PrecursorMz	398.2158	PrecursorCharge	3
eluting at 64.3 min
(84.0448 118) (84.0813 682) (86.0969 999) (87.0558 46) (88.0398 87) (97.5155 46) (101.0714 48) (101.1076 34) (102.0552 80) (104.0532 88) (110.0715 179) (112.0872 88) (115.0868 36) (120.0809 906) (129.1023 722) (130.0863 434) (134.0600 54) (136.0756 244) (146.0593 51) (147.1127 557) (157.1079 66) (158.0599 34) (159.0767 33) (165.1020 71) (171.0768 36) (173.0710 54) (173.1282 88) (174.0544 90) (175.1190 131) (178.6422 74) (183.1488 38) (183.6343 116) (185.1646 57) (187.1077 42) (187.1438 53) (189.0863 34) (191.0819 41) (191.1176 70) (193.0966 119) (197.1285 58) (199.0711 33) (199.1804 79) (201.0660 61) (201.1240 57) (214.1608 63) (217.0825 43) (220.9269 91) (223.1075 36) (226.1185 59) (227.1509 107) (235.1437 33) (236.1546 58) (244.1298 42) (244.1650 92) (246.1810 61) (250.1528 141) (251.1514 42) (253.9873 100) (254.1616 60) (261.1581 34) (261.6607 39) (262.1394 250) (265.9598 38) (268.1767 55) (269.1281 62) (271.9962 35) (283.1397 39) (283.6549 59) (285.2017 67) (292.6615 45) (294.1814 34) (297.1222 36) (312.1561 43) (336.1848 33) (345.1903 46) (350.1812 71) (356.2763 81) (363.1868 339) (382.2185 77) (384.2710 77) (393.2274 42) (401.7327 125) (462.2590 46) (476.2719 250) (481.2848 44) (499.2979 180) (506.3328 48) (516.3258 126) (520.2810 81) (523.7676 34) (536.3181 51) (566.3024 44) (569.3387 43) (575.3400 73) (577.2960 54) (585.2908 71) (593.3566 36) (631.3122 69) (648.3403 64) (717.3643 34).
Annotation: {"y1 +K": 147.1127, "y2 +D": 262.1394, "y3 +T": 363.1868, "y4 +L": 476.2719, "b2 +RK": 285.2017, "b3 +V": 384.2710, "b4 +D": 499.2979, "b4^2": 250.1528, "b5 +W[Dioxidation]": 717.3643, "b8^2 +LTD": 523.7676, "y1-H2O": 129.1023, "y1-NH3": 130.0863, "y2-H2O": 244.1298, "b2-NH3": 268.1767, "b3-H2O^2": 183.6343, "b4-H2O": 481.2848, "b5-H2O^2": 350.1812, "a3": 356.2763, "imm(K-NH3)": 84.0813, "imm(L/I)": 86.0969, "imm(D)": 88.0398, "imm(K)": 101.1076, "imm(R-NH3)": 112.0872}
Match: RKVDW[Dioxidation]LTDK
Confidence: 90%
PTMs: dioxidation on W5 | Explained intensity: 48% | Backbone bonds with an ion: 7 of 8 | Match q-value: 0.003 | Neutral mass: 1191.626 Da

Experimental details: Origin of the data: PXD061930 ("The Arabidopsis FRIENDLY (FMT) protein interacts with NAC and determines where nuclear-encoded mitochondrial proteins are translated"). The sample under study is from Arabidopsis thaliana. Sample conditions: material: seedlings; time: 8 days growth, 6 h biotin labelling; medium: liquid medium; extract: streptavidin-purified biotinylated proteins, on-bead trypsin digest. Digestion was done with trypsin. MS/MS acquired on Q Exactive Plus.